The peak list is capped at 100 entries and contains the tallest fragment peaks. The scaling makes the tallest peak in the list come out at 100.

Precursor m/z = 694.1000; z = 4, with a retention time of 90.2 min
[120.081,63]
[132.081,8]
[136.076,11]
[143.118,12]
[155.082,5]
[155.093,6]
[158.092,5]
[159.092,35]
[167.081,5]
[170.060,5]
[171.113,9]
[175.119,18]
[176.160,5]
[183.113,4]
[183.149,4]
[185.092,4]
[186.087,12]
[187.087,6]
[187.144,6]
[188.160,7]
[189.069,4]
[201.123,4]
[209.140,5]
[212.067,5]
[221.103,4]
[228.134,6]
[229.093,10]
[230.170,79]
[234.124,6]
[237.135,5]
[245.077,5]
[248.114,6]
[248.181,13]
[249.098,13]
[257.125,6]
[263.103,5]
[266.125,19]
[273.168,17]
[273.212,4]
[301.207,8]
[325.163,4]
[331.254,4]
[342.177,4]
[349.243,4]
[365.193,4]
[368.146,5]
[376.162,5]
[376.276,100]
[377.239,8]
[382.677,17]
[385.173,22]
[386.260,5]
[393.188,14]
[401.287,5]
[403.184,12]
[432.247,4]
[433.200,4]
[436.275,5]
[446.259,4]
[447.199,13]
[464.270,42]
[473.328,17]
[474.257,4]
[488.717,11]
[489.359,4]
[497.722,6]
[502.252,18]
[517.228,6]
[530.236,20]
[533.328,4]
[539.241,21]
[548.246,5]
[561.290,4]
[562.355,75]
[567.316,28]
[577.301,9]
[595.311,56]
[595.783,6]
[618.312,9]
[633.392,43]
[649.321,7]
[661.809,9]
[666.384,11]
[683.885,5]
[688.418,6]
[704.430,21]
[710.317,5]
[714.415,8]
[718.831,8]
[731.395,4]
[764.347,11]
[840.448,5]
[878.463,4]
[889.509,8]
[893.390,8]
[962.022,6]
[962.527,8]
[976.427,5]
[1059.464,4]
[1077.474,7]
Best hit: HQHVFDETTLNNFMGLGQAAWK[TMT6plex]
Confidence: 0.99
Modified residues: a TMT 6/10/11-plex tag on K22 | Formula: C122[13C]4H186N33[15N]O35S | Calculated monoisotopic mass: 2772.3645 Da | Intensity explained: 63% | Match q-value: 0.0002 | Source protein: Fumarylacetoacetase (Fah, P35505) | Location: 58-79 | Protein's organism: Mus musculus
Assigned peaks: 120.081: imm. F, 143.118: internal GL-28, 158.092: internal GQ-28, 159.092: imm. W, 171.113: internal GL, 186.087: internal GQ, 189.069: internal MG, 209.140: internal HV-28, 228.134: internal LN, 229.093: internal NN, 230.170: cleaved tag, 237.135: internal HV, 245.077: internal DE, 248.114: b2-18, 249.098: b2-17, 257.125: internal GQA, 263.103: internal FD, 266.125: b2, 273.168: y2-17(2+), 325.163: b5(2+), 342.177: internal LNN, 365.193: internal QHV, 376.162: internal NNF, 376.276: y1, 382.677: b6(2+), 385.173: b3-18, 403.184: b3, 447.199: b7(2+), 474.257: a4, 488.717: b8-18(2+), 497.722: b8(2+), 502.252: b4, 539.241: b9-18(2+), 548.246: b9(2+), 562.355: y2, 595.783: b10-18(2+), 633.392: y3, 649.321: b5, 661.809: b11(2+), 704.430: y4, 710.317: b12-17(2+), 718.831: b12(2+), 764.347: b6, 889.509: y6, 893.390: b7, 976.427: b8-18, 1077.474: b9-18

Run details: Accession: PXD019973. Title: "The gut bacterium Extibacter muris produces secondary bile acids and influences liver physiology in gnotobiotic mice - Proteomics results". The sample was obtained from Mus musculus. Digestion of the proteins employed trypsin. Note that the instrument was Q Exactive HF.